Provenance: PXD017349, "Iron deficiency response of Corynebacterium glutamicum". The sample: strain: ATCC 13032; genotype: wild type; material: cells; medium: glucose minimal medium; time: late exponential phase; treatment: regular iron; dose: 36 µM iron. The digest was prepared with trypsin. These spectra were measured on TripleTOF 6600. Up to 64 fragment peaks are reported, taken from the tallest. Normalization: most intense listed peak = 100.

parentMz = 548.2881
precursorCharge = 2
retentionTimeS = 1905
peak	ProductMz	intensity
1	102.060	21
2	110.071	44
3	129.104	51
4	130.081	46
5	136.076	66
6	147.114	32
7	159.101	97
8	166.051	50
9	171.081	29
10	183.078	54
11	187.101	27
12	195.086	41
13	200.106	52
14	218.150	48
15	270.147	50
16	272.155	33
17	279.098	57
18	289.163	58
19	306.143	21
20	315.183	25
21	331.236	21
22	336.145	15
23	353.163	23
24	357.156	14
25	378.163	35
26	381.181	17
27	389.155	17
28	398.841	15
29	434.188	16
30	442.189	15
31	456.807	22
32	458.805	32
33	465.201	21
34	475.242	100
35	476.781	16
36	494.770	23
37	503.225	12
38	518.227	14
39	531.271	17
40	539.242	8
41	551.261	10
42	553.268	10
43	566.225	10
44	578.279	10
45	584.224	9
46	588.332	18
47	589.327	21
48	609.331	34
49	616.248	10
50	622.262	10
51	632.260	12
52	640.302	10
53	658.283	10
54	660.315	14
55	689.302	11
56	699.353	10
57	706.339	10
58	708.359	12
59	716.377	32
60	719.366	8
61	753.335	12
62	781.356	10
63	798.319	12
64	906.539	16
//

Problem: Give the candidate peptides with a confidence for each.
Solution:
1. AQTSVYDIAK | firm

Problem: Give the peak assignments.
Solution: 136.076 imm Y | 183.078 b2-NH3 | 200.106 b2 | 129.104 y1-H2O | 218.150 y2 | 609.331 y5 | 147.114 y1 | 331.236 y3

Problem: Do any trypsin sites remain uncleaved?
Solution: It has none.